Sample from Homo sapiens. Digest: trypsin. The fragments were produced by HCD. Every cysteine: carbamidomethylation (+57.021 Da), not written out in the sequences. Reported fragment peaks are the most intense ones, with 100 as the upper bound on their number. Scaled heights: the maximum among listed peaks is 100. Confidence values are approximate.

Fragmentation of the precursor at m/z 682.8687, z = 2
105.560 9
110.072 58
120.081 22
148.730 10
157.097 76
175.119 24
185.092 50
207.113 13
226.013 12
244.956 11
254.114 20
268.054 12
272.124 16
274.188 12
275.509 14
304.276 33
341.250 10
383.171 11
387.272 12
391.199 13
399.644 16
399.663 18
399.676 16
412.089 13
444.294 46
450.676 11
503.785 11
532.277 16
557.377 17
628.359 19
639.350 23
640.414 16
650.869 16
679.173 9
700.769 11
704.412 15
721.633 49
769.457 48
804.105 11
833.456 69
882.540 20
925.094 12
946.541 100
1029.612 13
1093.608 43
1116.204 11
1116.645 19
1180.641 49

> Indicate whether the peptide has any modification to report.
Yes, this peptide carries oxidation on M7.

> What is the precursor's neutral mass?
1363.723 Da, obtained as 2 × (m/z − 1.00728).

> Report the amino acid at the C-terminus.
Residue: arginine (R).

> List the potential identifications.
{"SPSFLEM[Oxidation]LGLVR": "99%"}

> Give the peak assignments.
946.54 [y8], 157.10 [a2], 833.46 [y7], 185.09 [b2], 1180.64 [y10], 769.46 [y7-CH4SO], 444.29 [y4], 1093.61 [y9], 175.12 [y1], 639.35 [y11(2+)], 120.08 [immonium F], 254.11 [b3-H2O], 882.54 [y8-CH4SO], 1116.65 [y10-CH4SO], 557.38 [y5], 272.12 [b3], 640.41 [y6-CH4SO], 532.28 [b5], 650.87 [precursor-CH4SO(2+)], 704.41 [y6], 1029.61 [y9-CH4SO], 274.19 [y2], 387.27 [y3]

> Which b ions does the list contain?
b2, b3 and b5.

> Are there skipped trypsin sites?
No site was missed.

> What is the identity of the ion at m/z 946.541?
Ion: y8. m/z: 946.541. Corresponds to the last 8 residues (LEMLGLVR), charge 1+.